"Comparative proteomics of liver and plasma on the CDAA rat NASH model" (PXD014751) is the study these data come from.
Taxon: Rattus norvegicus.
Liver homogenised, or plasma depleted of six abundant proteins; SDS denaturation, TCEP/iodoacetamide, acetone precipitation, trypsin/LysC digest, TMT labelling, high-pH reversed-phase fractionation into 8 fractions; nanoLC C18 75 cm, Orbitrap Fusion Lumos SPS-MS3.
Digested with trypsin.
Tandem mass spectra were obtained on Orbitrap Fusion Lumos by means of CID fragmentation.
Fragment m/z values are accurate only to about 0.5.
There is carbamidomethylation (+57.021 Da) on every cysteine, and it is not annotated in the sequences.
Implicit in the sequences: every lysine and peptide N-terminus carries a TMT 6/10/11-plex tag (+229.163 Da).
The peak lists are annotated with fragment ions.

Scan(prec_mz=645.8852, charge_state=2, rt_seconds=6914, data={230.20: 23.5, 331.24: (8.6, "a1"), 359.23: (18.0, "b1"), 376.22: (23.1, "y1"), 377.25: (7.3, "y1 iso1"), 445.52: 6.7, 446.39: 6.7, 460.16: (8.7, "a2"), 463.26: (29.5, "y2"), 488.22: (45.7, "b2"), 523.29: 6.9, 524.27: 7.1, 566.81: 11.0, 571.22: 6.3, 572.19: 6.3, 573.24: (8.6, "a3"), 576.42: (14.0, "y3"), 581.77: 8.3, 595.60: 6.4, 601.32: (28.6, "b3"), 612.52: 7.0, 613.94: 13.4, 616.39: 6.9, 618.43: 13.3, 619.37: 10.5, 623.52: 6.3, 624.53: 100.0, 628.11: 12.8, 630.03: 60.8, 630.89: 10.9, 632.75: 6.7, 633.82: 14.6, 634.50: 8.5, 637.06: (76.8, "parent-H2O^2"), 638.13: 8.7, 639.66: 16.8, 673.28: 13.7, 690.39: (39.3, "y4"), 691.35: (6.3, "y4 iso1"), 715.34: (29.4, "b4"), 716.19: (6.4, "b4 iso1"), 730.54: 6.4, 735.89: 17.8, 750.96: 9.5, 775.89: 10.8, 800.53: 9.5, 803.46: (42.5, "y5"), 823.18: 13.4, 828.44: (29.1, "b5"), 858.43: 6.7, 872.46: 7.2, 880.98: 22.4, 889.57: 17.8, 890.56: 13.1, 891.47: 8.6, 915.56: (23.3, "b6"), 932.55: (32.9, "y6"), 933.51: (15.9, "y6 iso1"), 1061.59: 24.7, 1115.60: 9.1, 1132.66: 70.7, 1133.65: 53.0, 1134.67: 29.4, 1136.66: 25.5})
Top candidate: EEINLSK
Probability correct: 0.99
Modified residues: only the fixed ones | Chemical formula: C51[13C]8H101N11[15N]2O18 | Precursor mass error: -3.0 ppm | Backbone bonds with an ion: 6 of 6 | Observed mass: 1289.756 Da